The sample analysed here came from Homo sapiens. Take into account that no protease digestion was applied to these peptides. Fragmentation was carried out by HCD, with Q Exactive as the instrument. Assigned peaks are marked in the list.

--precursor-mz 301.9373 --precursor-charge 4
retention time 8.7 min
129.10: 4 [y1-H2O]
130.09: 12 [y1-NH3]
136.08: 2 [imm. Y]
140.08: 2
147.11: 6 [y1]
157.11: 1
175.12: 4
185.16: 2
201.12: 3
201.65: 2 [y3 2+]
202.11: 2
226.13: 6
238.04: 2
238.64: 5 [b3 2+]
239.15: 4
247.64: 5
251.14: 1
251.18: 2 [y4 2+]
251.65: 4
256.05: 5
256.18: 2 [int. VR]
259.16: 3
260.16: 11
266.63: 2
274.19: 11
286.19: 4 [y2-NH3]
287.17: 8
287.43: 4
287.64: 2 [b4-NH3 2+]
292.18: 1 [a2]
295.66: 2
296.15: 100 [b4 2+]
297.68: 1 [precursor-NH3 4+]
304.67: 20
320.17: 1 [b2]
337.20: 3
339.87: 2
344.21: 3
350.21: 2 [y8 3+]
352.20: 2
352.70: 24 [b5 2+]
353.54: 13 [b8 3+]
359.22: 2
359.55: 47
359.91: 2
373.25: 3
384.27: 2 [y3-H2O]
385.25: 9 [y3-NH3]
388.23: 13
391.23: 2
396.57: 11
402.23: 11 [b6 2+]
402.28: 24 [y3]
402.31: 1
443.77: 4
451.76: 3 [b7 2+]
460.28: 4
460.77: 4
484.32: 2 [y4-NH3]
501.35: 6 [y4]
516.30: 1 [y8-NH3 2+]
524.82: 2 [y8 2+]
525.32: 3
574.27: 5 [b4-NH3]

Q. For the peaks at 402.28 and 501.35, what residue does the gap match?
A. The gap is 99.07, which matches valine (V), residue mass 99.07.

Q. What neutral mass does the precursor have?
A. 1203.720 Da; that is (m/z − 1.00728) times 4.

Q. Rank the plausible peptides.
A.
  RYRDIVVRK, confident

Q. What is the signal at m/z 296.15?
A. m/z 296.15 is assigned as b4 2+, that is, the first 4 residues (RYRD), charge 2+.